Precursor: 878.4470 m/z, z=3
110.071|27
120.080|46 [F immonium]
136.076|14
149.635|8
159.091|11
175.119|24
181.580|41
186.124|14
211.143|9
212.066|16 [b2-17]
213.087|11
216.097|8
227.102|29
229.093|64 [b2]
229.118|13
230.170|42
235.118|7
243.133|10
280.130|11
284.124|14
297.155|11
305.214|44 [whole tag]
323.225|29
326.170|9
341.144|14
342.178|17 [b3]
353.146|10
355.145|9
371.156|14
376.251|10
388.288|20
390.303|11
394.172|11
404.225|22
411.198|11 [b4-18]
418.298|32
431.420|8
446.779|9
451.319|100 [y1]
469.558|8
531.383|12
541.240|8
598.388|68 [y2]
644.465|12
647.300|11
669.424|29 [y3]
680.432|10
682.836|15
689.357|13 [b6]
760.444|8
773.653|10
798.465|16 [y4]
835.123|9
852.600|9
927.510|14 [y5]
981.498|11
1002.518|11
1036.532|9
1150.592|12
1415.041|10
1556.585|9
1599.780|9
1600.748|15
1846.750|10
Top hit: NNLSFIETSALDSTNVEEAFK[TMTpro]
Estimated probability: 0.90
Modifications: a TMTpro tag on K21; Chemical formula: C109[13C]7H182N26[15N]2O41; Calculated monoisotopic mass: 2632.3193 Da; Precursor error: -0.0 ppm; Explained intensity: 38%; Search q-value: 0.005; Order not fixed by the main ion series: S4-I6, E7-V16

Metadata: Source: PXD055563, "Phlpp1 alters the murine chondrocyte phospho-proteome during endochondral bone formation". The sample under study is from Mus musculus. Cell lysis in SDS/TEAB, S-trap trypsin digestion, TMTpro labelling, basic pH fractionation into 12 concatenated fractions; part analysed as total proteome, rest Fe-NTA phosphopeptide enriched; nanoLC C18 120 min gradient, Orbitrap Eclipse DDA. Sample details: material: chondrocytes; extract: total protein (unenriched); fraction: 05. The enzyme used for digestion was trypsin.